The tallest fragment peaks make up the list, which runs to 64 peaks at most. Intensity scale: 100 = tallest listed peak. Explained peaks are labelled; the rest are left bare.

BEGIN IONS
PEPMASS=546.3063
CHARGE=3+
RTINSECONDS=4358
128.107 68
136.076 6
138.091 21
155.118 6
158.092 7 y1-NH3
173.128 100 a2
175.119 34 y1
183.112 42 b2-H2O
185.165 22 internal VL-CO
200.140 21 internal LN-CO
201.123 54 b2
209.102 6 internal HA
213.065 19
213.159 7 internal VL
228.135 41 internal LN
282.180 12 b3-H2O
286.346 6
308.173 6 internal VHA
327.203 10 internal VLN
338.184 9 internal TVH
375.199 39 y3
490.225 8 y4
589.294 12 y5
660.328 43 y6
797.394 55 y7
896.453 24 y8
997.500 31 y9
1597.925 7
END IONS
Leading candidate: VTVLNLTVHAVDAER (near certain, 99%)
Explained intensity: 81% | Residues the ladder does not order: V1-T2, V3-L6, A13-E14

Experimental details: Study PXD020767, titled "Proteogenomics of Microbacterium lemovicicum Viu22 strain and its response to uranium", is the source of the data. Sample from Microbacterium sp. LEw-1055. Sample details: strain: Viu22. The protease here was trypsin. Data acquired on Q Exactive HF.